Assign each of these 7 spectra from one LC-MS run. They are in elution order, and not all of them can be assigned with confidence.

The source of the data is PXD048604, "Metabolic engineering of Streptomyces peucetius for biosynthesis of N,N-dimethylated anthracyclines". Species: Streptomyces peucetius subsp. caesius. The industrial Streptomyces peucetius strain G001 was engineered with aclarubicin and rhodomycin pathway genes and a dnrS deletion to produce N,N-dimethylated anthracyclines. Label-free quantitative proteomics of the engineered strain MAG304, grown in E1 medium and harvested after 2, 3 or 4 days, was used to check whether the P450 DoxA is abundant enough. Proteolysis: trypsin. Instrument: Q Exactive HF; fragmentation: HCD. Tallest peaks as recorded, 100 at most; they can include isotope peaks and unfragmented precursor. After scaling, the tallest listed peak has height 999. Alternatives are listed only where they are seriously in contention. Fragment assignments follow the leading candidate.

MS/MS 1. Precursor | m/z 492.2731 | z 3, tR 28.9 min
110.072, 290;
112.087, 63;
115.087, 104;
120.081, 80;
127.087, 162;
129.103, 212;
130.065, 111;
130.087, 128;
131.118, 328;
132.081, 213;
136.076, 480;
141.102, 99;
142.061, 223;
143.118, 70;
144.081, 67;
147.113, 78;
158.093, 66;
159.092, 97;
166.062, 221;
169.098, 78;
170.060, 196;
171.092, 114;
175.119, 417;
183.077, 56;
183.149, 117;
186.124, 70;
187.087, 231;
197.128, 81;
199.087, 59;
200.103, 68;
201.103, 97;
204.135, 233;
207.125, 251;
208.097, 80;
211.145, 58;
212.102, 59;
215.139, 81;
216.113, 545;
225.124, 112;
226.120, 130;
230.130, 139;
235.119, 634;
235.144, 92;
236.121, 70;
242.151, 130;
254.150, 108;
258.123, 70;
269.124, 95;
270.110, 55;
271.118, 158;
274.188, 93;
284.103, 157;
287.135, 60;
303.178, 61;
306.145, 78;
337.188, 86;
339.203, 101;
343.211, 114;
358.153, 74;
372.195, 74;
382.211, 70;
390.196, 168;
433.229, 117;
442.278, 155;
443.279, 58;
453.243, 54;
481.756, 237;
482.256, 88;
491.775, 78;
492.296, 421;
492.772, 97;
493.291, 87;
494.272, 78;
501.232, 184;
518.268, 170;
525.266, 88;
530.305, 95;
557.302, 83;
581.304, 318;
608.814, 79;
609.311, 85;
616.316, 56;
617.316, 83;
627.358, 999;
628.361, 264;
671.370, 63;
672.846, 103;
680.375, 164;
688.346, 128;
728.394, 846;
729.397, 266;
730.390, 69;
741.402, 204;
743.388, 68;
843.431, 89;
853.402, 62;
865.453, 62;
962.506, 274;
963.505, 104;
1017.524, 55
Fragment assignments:
m/z 147.11: y1 +K
m/z 390.20: y3 +GE[Carbamidomethyl]
m/z 728.39: y6 +PIQ
m/z 865.45: y7 +H
m/z 433.23: y7 2+
m/z 962.51: y8 +P
m/z 481.76: y8 2+
m/z 242.15: b2 +IQ
m/z 129.10: y1-H2O
m/z 130.09: y1-NH3
m/z 187.09: y3-NH3 2+
m/z 501.23: y4-NH3
m/z 608.81: y11-NH3 2+
m/z 672.85: y12-NH3 2+
m/z 225.12: b2-NH3
m/z 382.21: b4-H2O
m/z 730.39: b7-NH3
m/z 269.12: internal-QGT-H2O
m/z 287.14: internal-QGT
m/z 339.20: internal-PIQ
m/z 110.07: imm(H)
m/z 482.26: y8 2+ M+1
m/z 609.31: y11-NH3 2+ M+1
m/z 729.40: y6 M+1
m/z 963.51: y8 M+1
What it could be:
* IQGTIPHPIQGE[Carbamidomethyl]K | 65%

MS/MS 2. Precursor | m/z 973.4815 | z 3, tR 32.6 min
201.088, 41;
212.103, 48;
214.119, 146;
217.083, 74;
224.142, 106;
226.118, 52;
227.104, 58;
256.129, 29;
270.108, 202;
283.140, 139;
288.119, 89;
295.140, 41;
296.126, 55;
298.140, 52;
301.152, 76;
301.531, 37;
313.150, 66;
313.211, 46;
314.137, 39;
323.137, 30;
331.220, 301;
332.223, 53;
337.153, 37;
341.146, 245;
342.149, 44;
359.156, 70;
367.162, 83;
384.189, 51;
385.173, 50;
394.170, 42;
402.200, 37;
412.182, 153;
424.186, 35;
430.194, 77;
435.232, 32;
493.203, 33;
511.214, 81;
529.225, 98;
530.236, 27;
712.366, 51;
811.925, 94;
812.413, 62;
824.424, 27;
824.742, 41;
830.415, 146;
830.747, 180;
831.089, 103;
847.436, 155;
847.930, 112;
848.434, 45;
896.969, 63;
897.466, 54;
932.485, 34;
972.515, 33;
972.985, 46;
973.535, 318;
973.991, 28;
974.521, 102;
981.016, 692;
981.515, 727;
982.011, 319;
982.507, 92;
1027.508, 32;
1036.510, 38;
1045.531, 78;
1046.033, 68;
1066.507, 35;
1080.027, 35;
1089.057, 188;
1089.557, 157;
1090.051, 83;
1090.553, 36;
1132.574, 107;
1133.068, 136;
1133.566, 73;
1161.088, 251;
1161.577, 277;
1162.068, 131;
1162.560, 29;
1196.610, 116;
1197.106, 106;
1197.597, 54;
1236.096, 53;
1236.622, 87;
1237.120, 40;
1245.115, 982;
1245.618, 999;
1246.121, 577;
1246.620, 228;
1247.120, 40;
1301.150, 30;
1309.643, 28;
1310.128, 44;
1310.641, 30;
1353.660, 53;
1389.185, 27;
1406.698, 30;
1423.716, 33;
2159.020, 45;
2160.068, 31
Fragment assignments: no ion series assigned
What it could be: no confident match

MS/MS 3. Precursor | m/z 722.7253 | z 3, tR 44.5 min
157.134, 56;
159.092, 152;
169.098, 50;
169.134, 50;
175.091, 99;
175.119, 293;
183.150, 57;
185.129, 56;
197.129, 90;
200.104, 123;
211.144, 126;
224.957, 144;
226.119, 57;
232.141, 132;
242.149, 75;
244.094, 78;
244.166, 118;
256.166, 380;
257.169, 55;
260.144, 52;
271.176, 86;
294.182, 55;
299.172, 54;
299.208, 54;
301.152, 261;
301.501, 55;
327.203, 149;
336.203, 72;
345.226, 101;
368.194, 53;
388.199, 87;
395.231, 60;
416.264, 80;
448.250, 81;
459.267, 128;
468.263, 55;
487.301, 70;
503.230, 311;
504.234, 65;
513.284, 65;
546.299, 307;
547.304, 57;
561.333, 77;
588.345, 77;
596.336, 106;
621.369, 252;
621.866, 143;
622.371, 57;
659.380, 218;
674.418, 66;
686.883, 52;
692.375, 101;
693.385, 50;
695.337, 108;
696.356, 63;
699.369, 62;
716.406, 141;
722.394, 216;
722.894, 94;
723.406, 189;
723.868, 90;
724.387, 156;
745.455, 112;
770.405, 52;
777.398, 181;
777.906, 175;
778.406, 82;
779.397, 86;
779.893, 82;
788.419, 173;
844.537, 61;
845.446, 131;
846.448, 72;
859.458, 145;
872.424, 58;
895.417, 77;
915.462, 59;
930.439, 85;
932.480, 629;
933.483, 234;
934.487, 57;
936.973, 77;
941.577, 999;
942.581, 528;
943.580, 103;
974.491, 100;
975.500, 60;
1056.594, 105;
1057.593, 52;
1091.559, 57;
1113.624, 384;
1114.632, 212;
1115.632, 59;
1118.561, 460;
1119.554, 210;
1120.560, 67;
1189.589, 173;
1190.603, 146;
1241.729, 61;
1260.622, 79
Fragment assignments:
m/z 175.12: y1 +R
m/z 459.27: y4 +GVQ
m/z 546.30: y5 +S
m/z 659.38: y6 +I
m/z 788.42: y7 +E
m/z 859.46: y8 +A
m/z 974.49: y9 +D
m/z 1260.62: y12 +TGQ
m/z 777.40: y15 2+ +PPV
m/z 200.10: b3 +AAG
m/z 770.41: y7-H2O
m/z 547.30: y5 M+1
m/z 777.91: y15 2+ M+1
m/z 778.41: y15 2+ M+2
m/z 975.50: y9 M+1
What it could be:
* AAGISPLPPVTGQDAEISGVQR via the M+3 peak | 99%
Bonds covered: 10 of 21; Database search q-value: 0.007; Order taken from the database: A1-G3, I4-L7, P8-V10, T11-Q13, G19-Q21

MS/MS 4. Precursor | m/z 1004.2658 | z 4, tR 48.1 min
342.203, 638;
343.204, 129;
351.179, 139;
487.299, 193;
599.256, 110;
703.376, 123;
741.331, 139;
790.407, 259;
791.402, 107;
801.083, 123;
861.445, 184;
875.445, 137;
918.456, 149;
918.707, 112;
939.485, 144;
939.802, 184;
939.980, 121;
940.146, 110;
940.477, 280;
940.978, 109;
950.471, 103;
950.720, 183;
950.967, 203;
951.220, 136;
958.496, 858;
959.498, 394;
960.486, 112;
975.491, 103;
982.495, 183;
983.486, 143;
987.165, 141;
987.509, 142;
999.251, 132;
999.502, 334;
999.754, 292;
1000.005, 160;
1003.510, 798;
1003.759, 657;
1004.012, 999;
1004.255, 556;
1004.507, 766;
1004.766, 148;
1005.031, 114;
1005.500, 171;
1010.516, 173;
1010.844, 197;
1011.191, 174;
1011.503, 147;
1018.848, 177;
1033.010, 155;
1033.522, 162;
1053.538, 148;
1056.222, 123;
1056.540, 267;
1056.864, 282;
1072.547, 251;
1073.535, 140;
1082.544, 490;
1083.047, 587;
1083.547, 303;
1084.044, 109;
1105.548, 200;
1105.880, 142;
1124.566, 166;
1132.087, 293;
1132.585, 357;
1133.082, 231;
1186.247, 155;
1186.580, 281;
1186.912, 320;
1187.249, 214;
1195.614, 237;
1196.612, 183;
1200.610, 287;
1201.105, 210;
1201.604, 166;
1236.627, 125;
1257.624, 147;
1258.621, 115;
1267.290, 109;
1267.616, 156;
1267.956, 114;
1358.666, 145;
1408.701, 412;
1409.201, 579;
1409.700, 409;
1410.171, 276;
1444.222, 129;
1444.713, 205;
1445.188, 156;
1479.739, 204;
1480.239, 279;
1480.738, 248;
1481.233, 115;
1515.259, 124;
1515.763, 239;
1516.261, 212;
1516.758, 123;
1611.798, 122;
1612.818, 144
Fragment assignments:
m/z 487.30: y4
m/z 703.38: y6 +SE
m/z 790.41: y7 +S
m/z 861.45: y8 +A
m/z 958.50: y9 +P
m/z 1072.55: y10 +N
m/z 1200.61: y11 +Q
m/z 1257.62: y12 +G
m/z 1358.67: y13 +T
m/z 1033.01: y19 2+
m/z 1082.54: y20 2+ +V
m/z 1132.09: y21 2+ +V
m/z 1408.70: y26 2+
m/z 939.49: y26 3+
m/z 1444.22: y27 2+ +A
m/z 1479.74: y28 2+ +A
m/z 1515.26: y29 2+ +A
m/z 1010.52: y29 3+
m/z 1186.25: y34 3+
m/z 950.47: y36 4+ +EL
m/z 342.20: b3 +LVE
m/z 982.50: b9
m/z 1053.54: b10 +A
m/z 1124.57: b11 +A
m/z 1195.61: b12 +A
m/z 1611.80: b16
m/z 940.48: y9-H2O
m/z 1073.54: y20-H2O 2+
m/z 999.25: parent-NH3 4+
m/z 1003.51: parent 4+
m/z 351.18: internal-HAAA
m/z 343.20: b3 M+1
m/z 950.72: y36 4+ M+1
m/z 950.97: y36 4+ M+2
m/z 951.22: y36 4+ M+3
m/z 959.50: y9 M+1
m/z 999.50: parent-NH3 4+ M+1
m/z 999.75: parent-NH3 4+ M+2
m/z 1000.01: parent-NH3 4+ M+3
m/z 1003.76: parent 4+ M+1
m/z 1004.01: parent 4+ M+2
m/z 1004.26: parent 4+ M+3
m/z 1010.84: y29 3+ M+1
m/z 1083.05: y20 2+ M+1
m/z 1083.55: y20 2+ M+2
m/z 1084.04: y20 2+ M+3
m/z 1132.59: y21 2+ M+1
m/z 1133.08: y21 2+ M+2
m/z 1186.58: y34 3+ M+1
m/z 1186.91: y34 3+ M+2
m/z 1187.25: y34 3+ M+3
m/z 1196.61: b12 M+1
m/z 1201.60: y11 M+1
m/z 1258.62: y12 M+1
m/z 1409.20: y26 2+ M+1
m/z 1409.70: y26 2+ M+2
m/z 1444.71: y27 2+ M+1
m/z 1480.24: y28 2+ M+1
m/z 1480.74: y28 2+ M+2
m/z 1481.23: y28 2+ M+3
m/z 1515.76: y29 2+ M+1
m/z 1516.26: y29 2+ M+2
m/z 1516.76: y29 2+ M+3
What it could be:
* LVELGADFHAAAPFTAHVVADRNLHTGQNPASSEQLAR via the M+3 peak | 99%
Bonds covered: 20 of 37; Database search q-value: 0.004; Order taken from the database: L1-V2, G5-H9, P13-A16, A20-H25, S33-E34, Q35-R38

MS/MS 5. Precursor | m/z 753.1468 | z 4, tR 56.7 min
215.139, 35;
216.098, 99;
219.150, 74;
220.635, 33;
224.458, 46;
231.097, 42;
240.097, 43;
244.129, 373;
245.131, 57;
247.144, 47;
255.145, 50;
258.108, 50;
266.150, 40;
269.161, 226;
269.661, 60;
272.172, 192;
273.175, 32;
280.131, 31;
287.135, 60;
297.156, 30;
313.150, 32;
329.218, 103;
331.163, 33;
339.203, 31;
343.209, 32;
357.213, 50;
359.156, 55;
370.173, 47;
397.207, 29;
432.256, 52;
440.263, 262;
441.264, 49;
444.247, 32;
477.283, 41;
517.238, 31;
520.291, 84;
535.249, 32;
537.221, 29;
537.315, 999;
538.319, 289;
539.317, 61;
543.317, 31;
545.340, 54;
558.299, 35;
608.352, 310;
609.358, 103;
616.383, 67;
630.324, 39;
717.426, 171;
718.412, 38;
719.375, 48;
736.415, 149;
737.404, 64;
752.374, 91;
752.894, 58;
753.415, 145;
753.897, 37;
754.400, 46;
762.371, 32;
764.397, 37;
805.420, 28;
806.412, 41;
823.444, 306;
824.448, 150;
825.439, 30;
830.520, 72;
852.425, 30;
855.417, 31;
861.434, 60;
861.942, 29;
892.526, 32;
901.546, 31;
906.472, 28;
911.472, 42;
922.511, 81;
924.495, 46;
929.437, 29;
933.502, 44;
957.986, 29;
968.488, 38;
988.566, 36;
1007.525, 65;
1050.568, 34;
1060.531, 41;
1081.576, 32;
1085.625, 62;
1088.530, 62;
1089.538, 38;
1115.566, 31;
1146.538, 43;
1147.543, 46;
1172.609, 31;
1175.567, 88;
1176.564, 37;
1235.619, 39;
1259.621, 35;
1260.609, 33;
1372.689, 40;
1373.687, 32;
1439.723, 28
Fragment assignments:
m/z 272.17: y2 +PR
m/z 343.21: y3 +A
m/z 440.26: y4 +P
m/z 220.64: y4 2+
m/z 537.32: y5 +P
m/z 269.16: y5 2+
m/z 608.35: y6 +A
m/z 736.42: y7 +Q
m/z 823.44: y8 +S
m/z 922.51: y9 +V
m/z 1050.57: y10 +Q
m/z 244.13: b3 +TAA
m/z 357.21: b4 +I
m/z 444.25: b5 +S
m/z 852.43: b9
m/z 255.15: y2-NH3
m/z 520.29: y5-NH3
m/z 806.41: y8-NH3
m/z 1172.61: y23-NH3 2+
m/z 339.20: b4-H2O
m/z 630.32: b7-H2O
m/z 906.47: b19-H2O 2+
m/z 329.22: a4
m/z 752.89: parent 4+
m/z 215.14: internal-LT
m/z 216.10: internal-TN
m/z 231.10: internal-TE
m/z 240.10: internal-EQ-H2O
m/z 258.11: internal-EQ
m/z 266.15: internal-APP
m/z 287.14: internal-TNA
m/z 297.16: internal-QAP
m/z 359.16: internal-TEQ
m/z 245.13: b3 M+1
m/z 269.66: y5 2+ M+1
m/z 273.18: y2 M+1
m/z 441.26: y4 M+1
m/z 538.32: y5 M+1
m/z 539.32: y5 M+2
m/z 609.36: y6 M+1
m/z 824.45: y8 M+1
What it could be:
* TAAISGFGFGGTNAHLILTEQVSQAPPAPR via the M+1 peak | 90%
* TAAISGFGFGGTN[Deamidated]AHLILTEQVSQAPPAPR | 5%
Bonds covered: 13 of 29; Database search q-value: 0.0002; Order taken from the database: T1-A3, G6-F9, G10-E20, P29-R30

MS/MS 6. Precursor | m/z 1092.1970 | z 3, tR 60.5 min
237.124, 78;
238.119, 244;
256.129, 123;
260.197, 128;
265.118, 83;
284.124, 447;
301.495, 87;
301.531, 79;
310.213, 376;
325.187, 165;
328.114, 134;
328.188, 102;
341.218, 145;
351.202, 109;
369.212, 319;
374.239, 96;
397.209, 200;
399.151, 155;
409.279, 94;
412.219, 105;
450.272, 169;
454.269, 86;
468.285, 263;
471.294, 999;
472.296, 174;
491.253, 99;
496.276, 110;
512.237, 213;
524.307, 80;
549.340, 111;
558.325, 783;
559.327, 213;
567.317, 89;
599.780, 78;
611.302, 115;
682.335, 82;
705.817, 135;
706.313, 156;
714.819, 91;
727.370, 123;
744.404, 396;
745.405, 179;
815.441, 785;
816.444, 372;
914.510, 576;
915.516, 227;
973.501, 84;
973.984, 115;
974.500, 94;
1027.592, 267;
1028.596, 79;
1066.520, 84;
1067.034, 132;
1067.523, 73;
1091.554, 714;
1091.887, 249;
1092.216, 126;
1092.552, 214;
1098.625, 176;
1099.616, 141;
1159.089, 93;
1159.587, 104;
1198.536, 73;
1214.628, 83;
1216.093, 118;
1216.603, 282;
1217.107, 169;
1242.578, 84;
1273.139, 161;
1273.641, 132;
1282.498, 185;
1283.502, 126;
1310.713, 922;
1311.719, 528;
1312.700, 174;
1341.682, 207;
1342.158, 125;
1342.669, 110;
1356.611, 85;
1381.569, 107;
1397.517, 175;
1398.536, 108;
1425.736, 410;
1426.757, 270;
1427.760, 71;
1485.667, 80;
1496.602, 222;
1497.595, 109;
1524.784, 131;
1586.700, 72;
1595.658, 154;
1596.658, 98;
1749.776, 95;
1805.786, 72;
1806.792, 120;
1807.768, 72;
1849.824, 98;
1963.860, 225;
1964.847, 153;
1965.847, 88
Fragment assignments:
m/z 260.20: y2 +LK
m/z 374.24: y3 +N
m/z 471.29: y4 +P
m/z 558.33: y5 +S
m/z 744.40: y6 +W
m/z 815.44: y7 +A
m/z 914.51: y8 +V
m/z 1027.59: y9 +L
m/z 1098.63: y10 +A
m/z 1310.71: y12 +PD
m/z 1425.74: y13 +D
m/z 1524.78: y14 +V
m/z 1216.60: y22 2+
m/z 256.13: b3 +GTP
m/z 369.21: b4 +I
m/z 468.29: b5 +V
m/z 1356.61: b13
m/z 1485.67: b14 +E
m/z 1586.70: b15 +T
m/z 1749.78: b16 +Y
m/z 1963.86: b18 +VD
m/z 454.27: y4-NH3
m/z 727.37: y6-NH3
m/z 238.12: b3-H2O
m/z 351.20: b4-H2O
m/z 450.27: b5-H2O
m/z 549.34: b6-H2O
m/z 341.22: a4
m/z 237.12: internal-TY-CO
m/z 265.12: internal-TY
m/z 284.12: internal-PDA
m/z 310.21: internal-PIV
m/z 325.19: internal-PNL
m/z 328.11: internal-DPD
m/z 397.21: internal-PDAL
m/z 399.15: internal-DPDA
m/z 409.28: internal-PIVV
m/z 412.22: internal-SPNL
m/z 496.28: internal-PDALV
m/z 524.31: internal-PIVVD
m/z 567.32: internal-PDALVA
m/z 472.30: y4 M+1
m/z 559.33: y5 M+1
m/z 745.41: y6 M+1
m/z 816.44: y7 M+1
m/z 915.52: y8 M+1
m/z 1028.60: y9 M+1
m/z 1217.11: y22 2+ M+1
m/z 1311.72: y12 M+1
m/z 1964.85: b18 M+1
m/z 1965.85: b18 M+2
What it could be:
* GTPIVVDC[Carbamidomethyl]GRGEDETYVDPDALVAWSPNLK via the M+1 peak | 99%
Bonds covered: 19 of 29; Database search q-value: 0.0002; Order taken from the database: G1-P3, V6-C8, G9-D13, P19-D20, L29-K30

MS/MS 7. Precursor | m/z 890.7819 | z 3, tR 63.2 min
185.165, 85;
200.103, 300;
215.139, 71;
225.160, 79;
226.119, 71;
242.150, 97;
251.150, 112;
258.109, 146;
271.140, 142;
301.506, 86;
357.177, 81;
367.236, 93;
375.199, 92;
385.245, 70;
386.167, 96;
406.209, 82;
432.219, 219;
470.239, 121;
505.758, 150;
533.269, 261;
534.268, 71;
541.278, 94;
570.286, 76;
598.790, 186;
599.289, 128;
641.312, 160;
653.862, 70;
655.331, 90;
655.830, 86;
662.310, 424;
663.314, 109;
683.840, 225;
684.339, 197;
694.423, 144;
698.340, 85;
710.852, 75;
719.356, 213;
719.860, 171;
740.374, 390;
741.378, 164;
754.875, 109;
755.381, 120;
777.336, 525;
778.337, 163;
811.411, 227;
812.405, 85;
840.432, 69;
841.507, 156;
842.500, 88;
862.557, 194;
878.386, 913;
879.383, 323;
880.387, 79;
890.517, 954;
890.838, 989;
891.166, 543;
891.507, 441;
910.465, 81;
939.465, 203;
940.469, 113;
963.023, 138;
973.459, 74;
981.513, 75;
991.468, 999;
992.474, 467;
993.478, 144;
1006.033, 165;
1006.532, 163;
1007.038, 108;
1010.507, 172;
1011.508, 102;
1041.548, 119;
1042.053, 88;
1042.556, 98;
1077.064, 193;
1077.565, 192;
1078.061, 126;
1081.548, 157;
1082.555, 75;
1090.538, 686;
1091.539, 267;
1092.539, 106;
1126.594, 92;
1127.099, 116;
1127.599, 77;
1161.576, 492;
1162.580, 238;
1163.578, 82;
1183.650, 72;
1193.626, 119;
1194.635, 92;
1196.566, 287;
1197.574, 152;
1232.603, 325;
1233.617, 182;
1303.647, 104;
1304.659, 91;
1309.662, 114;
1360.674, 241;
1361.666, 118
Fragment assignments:
m/z 375.20: y3 +AER
m/z 432.22: y4 +G
m/z 533.27: y5 +T
m/z 662.31: y6 +E
m/z 777.34: y7 +D
m/z 878.39: y8 +T
m/z 991.47: y9 +L
m/z 1090.54: y10 +V
m/z 1161.58: y11 +A
m/z 1232.60: y12 +A
m/z 1303.65: y13 +A
m/z 1360.67: y14 +G
m/z 251.15: b2 +LH
m/z 641.31: b6
m/z 740.37: b7 +V
m/z 811.41: b8 +A
m/z 406.21: b8 2+
m/z 939.47: b9 +Q
m/z 470.24: b9 2+
m/z 1010.51: b10 +A
m/z 505.76: b10 2+
m/z 1081.55: b11 +A
m/z 541.28: b11 2+
m/z 1196.57: b12 +D
m/z 598.79: b12 2+
m/z 1309.66: b13 +L
m/z 655.33: b13 2+
m/z 683.84: b14 2+ +G
m/z 719.36: b15 2+ +A
m/z 754.88: b16 2+ +A
m/z 973.46: y9-H2O
m/z 710.85: b15-NH3 2+
m/z 200.10: internal-AQ
m/z 215.14: internal-LT
m/z 242.15: internal-LGA
m/z 258.11: internal-AAD
m/z 271.14: internal-AQA
m/z 357.18: internal-ADLG
m/z 385.25: internal-AVLT
m/z 386.17: internal-QAAD
m/z 534.27: y5 M+1
m/z 599.29: b12 2+ M+1
m/z 655.83: b13 2+ M+1
m/z 663.31: y6 M+1
m/z 684.34: b14 2+ M+1
m/z 719.86: b15 2+ M+1
m/z 741.38: b7 M+1
m/z 755.38: b16 2+ M+1
m/z 778.34: y7 M+1
m/z 879.38: y8 M+1
m/z 880.39: y8 M+2
m/z 940.47: b9 M+1
m/z 992.47: y9 M+1
m/z 993.48: y9 M+2
m/z 1011.51: b10 M+1
m/z 1082.56: b11 M+1
m/z 1091.54: y10 M+1
m/z 1092.54: y10 M+2
m/z 1162.58: y11 M+1
m/z 1163.58: y11 M+2
m/z 1197.57: b12 M+1
m/z 1233.62: y12 M+1
m/z 1304.66: y13 M+1
m/z 1361.67: y14 M+1
What it could be:
* LHGADFVAQAADLGAAAVLTDETGAER via the M+1 peak | 99%
Bonds covered: 20 of 26; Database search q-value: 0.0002; Order taken from the database: L1-H2, G3-F6, A25-R27